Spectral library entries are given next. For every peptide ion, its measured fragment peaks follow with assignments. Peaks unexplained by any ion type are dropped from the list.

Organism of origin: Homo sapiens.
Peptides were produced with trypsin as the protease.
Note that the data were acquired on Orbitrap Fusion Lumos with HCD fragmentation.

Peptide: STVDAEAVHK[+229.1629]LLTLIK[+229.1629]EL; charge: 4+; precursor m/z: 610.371
161.092 50 a2+
171.077 22 b2-H2O+
189.087 43 b2+
230.170 63 tag ion
243.134 18 y2-H2O+
270.145 22 b3-H2O+
316.115 21 int DAE
387.152 35 int DAEA
618.403 84 y3+
685.481 16 int K[+229.1629]LLT
717.777 24 y15+++
718.110 43 y15+++ 13C
731.486 56 y4+
750.799 23 y16+++
751.134 45 y16+++ 13C
765.026 41 y9++
833.555 68 y10++
844.570 35 y5+
883.089 16 y11++
883.591 27 y11++ 13C
918.606 17 y12++
945.616 100 y6+
1058.699 38 y7+
1171.782 27 y8+
Match probability: 99%

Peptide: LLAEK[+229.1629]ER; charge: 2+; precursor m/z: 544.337
158.093 9 y1-NH3+
175.119 93 y1+
199.181 100 a2+
227.175 35 b2+
230.170 34 tag ion
298.213 15 b3+
395.735 9 y4++
422.740 11 y5-NH3++
431.254 36 y5++
479.283 11 y6-NH3++
487.304 11 int EK[+229.1629]
487.796 58 y6++
535.334 15 precursor-H2O++
535.826 29 precursor-NH3++
558.343 12 int AEK[+229.1629]
644.391 20 y3-NH3+
661.418 12 y3+
687.382 15 int AEK[+229.1629]E
773.433 26 y4-NH3+
784.511 22 b5+
790.458 14 y4+
844.471 80 y5-NH3+
861.498 85 y5+
957.552 21 y6-NH3+
974.581 29 y6+
Match probability: 99%

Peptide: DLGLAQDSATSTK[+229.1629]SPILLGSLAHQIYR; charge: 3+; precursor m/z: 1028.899
175.119 15 y1+
201.123 62 a2+
229.118 42 b2+
230.170 29 tag ion
286.140 100 b3+
315.131 11 int AQD
371.229 11 a4+
399.222 16 b4+
470.258 14 b5+
579.325 12 y4+
716.387 13 y5+
787.421 17 y6+
987.535 9 y8+
988.533 10 y8+ 13C
1044.556 48 y9+
1057.118 11 y17++
1057.624 20 y17++ 13C
1157.639 23 y10+
1244.690 49 b23-H2O++
1270.732 12 y11+
1271.727 14 y11+ 13C
1308.715 16 b24-H2O++
1480.861 16 y13+
1481.860 23 y13+ 13C
Match probability: 99%

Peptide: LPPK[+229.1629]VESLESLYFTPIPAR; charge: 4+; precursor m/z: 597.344
120.080 56 imm F
136.075 48 imm Y
175.118 15 y1+
183.149 25 a2+
201.123 5 int SL
211.144 10 b2+
230.170 16 tag ion
277.177 10 y5++
326.182 18 y3-NH3+
343.209 42 y3+
456.294 8 y4+
490.802 8 b7++
552.368 6 int PPK[+229.1629]
553.345 100 y5+
646.376 31 b10-H2O++
651.438 7 int PPK[+229.1629]V
654.392 21 y6+
655.385 29 b10++
702.917 8 b11-H2O++
711.922 7 b11++
780.476 10 int PPK[+229.1629]VE
783.448 8 y7-H2O+
801.463 16 y7+
Match probability: 99%